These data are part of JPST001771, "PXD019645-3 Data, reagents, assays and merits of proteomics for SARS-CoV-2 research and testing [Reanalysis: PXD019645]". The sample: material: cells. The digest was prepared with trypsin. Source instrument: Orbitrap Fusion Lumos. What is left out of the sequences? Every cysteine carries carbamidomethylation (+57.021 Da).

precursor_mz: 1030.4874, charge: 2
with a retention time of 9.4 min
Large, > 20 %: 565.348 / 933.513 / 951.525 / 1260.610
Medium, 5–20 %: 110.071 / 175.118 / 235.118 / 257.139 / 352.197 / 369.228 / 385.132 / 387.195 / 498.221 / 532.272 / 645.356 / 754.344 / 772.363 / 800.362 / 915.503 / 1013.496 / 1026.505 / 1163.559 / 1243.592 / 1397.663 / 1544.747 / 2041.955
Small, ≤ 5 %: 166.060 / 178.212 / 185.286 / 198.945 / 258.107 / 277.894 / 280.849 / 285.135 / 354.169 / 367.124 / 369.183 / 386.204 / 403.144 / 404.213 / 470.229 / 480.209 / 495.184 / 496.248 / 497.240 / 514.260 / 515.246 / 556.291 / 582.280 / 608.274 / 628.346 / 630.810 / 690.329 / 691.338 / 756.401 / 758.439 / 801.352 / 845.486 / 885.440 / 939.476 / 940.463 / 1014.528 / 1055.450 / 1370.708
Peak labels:
175.12: y1 +R
496.25: y4 +SAY
939.48: y8
1026.51: y9 +S
1163.56: y10 +H
582.28: y10(2+)
1260.61: y11 +P
630.81: y11(2+)
1397.66: y12 +H
1544.75: y13 +F
403.14: b4
800.36: b7 +IFH
1243.59: y11-NH3
690.33: y12-H2O(2+)
385.13: b4-H2O
498.22: b5-H2O
772.36: a7
110.07: Imm-H
Likeliest peptide: EDGTIFHPHSGLCLSAYR
Conf.: 99%
Modified residues: only the fixed ones | Formula: C90H134N26O28S | Mass error: +1.0 ppm | Matched intensity: 39% | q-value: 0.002 | Observed mass: 2058.960 Da